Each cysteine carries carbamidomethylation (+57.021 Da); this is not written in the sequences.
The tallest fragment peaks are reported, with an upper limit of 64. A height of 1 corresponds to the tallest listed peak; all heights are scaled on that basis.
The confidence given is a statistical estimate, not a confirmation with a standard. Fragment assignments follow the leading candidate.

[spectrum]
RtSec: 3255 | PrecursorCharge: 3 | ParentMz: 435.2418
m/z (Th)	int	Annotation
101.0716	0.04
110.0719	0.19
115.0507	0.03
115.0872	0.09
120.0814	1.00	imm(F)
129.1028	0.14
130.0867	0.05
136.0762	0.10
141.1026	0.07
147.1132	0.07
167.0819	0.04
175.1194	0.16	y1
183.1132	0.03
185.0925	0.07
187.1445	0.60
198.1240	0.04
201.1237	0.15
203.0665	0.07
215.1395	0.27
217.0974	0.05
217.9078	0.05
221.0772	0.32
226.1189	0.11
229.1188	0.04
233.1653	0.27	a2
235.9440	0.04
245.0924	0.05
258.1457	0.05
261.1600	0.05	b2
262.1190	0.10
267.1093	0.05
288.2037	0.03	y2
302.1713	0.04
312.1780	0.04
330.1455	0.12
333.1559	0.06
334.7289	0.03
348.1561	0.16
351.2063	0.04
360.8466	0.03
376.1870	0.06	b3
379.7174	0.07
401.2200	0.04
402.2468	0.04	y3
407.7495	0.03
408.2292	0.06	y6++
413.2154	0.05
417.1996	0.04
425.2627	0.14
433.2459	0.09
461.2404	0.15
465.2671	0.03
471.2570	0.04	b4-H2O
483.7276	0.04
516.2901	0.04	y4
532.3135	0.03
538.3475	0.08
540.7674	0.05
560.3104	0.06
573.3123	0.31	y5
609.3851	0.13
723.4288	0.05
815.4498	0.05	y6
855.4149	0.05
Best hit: FLDLK[+114.0429]GNNLR 99%
Mods: a diglycine remnant of ubiquitin on K5
Molecular formula: C57H94N18O17
Calculated monoisotopic mass: 1302.7044 Da
Precursor error: -0.7 ppm
Organism: Homo sapiens
Measured neutral mass: 1302.704 Da

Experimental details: Origin (species): Homo sapiens. Sample conditions: strain: U2OS; material: cells; treatment: MG132 (proteasome inhibitor); dose: 10 µM; time: 4 h; medium: DMEM with 10% fetal bovine serum; extract: diGly (K-ε-GG) antibody enrichment; fraction: pool P2. The digesting enzyme was trypsin. Recorded with HCD fragmentation (instrument: Q Exactive).